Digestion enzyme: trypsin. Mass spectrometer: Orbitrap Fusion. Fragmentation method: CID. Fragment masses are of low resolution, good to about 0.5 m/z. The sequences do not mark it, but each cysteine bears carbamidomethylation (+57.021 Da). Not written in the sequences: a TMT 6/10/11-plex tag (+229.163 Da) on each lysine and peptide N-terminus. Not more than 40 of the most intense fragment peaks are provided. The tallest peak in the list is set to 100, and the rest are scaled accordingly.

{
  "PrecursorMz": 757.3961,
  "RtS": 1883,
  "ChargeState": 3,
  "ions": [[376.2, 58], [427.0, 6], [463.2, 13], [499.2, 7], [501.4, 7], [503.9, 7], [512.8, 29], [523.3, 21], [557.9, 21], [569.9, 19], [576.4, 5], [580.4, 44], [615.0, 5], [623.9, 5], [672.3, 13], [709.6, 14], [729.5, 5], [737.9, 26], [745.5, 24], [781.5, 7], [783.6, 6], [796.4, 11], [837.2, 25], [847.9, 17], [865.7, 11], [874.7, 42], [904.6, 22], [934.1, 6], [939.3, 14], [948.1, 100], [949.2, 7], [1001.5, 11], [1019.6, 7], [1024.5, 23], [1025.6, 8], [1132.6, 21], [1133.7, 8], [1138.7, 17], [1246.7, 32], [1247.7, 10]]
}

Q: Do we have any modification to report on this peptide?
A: No reportable modification.

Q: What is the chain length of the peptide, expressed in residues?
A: Length: 18 residues.

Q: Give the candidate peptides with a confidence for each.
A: IGVSSDSGSINPMSEGFK (prob. 99%)

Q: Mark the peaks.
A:
376.2  y1+
499.2  b3+
501.4  b9-H2O++
512.8  y7++
523.3  y2+
557.9  b10-H2O++
569.9  y8++
580.4  y3+
615.0  b11-H2O++
623.9  b11++
672.3  b12++
709.6  y4+
737.9  b13++
781.5  b14++
796.4  y5+
837.2  b15-H2O++
865.7  b16-H2O++
874.7  b16++
948.1  b17++
1001.5  b9-H2O+
1019.6  b9+
1024.5  y7+
1025.6  y7+ isotope
1132.6  b10+
1133.7  b10+ isotope
1138.7  y8+
1246.7  b11+
1247.7  b11+ isotope

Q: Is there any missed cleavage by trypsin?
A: It has none.

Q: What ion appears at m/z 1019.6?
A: The annotation at m/z 1019.6 is b9+, which stands for the first 9 residues (IGVSSDSGS), charge 1+.

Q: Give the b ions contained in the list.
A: b3, b9, b10, b11, b12, b13, b14, b16 and b17.

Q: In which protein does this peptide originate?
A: Nuclear pore complex protein Nup153 (NUP153, P49790), residues 934 to 951.